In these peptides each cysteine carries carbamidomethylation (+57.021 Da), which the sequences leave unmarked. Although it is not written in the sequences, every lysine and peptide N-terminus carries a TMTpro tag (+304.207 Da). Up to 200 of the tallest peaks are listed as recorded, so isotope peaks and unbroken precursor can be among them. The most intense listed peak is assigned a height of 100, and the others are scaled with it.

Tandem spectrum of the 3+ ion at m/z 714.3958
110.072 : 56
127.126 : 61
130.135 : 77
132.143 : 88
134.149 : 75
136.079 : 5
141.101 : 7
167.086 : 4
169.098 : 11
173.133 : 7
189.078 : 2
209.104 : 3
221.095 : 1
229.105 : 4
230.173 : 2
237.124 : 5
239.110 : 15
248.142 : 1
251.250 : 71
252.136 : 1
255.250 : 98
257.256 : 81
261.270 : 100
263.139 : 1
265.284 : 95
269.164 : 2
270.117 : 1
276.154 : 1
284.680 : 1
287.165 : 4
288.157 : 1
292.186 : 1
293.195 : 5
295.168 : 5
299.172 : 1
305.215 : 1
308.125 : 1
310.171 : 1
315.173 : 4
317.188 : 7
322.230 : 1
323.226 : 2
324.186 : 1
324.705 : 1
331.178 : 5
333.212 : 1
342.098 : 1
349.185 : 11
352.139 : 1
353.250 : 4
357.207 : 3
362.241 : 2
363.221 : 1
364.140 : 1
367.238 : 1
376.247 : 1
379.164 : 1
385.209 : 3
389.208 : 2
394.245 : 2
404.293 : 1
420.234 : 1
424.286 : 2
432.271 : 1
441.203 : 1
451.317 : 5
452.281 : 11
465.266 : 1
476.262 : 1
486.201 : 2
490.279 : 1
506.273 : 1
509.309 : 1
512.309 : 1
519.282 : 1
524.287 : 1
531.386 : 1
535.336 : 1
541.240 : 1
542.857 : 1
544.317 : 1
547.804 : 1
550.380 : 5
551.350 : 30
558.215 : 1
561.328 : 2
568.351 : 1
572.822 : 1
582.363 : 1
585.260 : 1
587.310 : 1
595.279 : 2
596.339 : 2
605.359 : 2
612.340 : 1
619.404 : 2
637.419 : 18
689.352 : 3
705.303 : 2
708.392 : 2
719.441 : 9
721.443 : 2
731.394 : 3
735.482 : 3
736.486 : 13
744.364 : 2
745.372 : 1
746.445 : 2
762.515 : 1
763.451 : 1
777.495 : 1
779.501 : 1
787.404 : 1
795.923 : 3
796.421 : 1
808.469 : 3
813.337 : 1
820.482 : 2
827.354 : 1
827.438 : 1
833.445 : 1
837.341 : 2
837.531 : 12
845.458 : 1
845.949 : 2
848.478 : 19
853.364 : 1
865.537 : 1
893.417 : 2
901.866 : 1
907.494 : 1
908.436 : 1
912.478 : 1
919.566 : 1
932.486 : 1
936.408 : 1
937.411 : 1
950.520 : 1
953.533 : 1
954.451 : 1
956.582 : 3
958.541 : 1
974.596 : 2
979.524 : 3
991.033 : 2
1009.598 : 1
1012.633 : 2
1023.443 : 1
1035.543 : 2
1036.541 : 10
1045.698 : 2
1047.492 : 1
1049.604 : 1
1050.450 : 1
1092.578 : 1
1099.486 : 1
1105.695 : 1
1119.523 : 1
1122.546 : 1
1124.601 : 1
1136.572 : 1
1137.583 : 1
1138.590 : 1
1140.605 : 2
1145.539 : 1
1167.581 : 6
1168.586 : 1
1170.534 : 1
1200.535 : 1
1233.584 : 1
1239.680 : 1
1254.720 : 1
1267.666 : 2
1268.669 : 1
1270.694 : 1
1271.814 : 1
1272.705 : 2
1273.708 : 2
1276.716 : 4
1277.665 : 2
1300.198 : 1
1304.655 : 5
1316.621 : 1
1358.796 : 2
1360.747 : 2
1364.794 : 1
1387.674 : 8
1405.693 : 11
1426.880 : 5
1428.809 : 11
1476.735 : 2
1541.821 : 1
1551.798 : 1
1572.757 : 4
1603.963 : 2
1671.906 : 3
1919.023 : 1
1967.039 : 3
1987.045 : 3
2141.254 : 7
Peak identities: imm H = 110.07, reporter ion = 127.13, reporter ion = 130.14, reporter ion = 132.14, reporter ion = 134.15, internal TVS = 288.16, cleaved tag = 305.22, a1 = 424.29, y1 = 451.32, b1 = 452.28, internal PAEMG = 486.20, y7-H2O 2+ = 544.32, y2 = 550.38, b2 = 551.35, y8-H2O 2+ = 572.82, y3-H2O = 619.40, y3 = 637.42, precursor-H2O 3+ = 708.39, b4 = 719.44, y4 = 736.49, b12-H2O 2+ = 787.40, y12 2+ = 795.92, y12 2+ isotope = 796.42, a5 = 820.48, y5 = 837.53, y13 2+ = 845.46, b5 = 848.48, y6-H2O = 956.58, y6 = 974.60, b6 = 979.52, b7 = 1036.54, b8 = 1167.58, b8 isotope = 1168.59, b9 = 1304.66, b10-H2O = 1387.67, b10 = 1405.69, y11-NH3 = 1476.74, y13-H2O = 1671.91
Top candidate: FVPAEMGMHTVSVK
Conf.: 0.99
Formula: C84[13C]14H159N19[15N]4O25S2 | Precursor error: -0.7 ppm | Explained intensity: 43% | Bond coverage: 12 of 13 | Observed mass: 2140.166 Da | Residues the ladder does not order: P3-A4

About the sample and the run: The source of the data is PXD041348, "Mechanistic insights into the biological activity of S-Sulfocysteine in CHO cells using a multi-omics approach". This sample is of Cricetulus griseus origin. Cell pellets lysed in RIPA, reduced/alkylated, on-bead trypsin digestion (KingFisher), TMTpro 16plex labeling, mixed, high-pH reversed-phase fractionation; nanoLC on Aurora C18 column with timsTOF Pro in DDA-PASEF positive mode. Recorded for this sample: run type: fraction series; strain: CHO-K1 GS; material: cells; extract: tryptic peptides, high pH reversed-phase fraction; fraction: fraction 4. The peptides come from proteins digested with trypsin. Data acquired on timsTOF Pro.